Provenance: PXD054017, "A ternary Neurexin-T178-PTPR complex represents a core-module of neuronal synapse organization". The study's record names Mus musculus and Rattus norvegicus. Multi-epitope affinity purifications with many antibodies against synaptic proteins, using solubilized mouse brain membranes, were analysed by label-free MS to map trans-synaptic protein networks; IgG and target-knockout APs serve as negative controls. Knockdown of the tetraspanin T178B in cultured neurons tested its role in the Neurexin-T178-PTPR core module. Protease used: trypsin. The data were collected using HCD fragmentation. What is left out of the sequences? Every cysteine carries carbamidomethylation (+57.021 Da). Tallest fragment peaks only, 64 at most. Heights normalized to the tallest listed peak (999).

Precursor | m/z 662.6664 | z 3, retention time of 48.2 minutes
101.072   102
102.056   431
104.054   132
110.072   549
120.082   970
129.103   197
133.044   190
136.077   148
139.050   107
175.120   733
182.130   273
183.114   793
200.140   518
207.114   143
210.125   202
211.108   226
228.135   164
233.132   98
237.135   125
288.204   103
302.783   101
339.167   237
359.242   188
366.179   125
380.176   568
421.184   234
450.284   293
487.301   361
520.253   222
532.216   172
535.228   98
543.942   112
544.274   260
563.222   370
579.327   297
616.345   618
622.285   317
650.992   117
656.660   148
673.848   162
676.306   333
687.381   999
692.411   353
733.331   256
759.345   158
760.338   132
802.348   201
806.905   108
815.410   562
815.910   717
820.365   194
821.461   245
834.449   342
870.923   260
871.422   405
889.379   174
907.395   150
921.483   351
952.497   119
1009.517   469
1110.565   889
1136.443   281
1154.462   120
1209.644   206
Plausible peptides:
1. QVEPGEHVTGMELEFKR - almost certain
Mods: none
Monoisotopic mass: 1984.9677 Da
Bonds covered: 12 of 16
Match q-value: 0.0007
Order not shown by the fragments: Q1-V2, P4-E6, F15-K16
What each peak is: 101.072 a1, 102.056 immonium E, 104.054 immonium M, 110.072 immonium H, 120.082 immonium F, 175.120 y1, 200.140 a2, 210.125 b2-H2O, 211.108 b2-NH3, 228.135 b2, 237.135 internal HV, 339.167 b3-H2O, 366.179 internal EHV, 380.176 b7-H2O++, 421.184 internal PGEH, 450.284 y3, 520.253 internal PGEHV, 543.942 y14+++, 579.327 y4, 622.285 b6-H2O, 656.660 precursor-H2O+++, 673.848 y11++, 692.411 y5, 759.345 b7-H2O, 815.410 y14++, 815.910 y14++ iso1, 821.461 y6, 870.923 y15-H2O++, 871.422 y15-NH3++, 952.497 y7, 1009.517 y8, 1110.565 y9, 1209.644 y10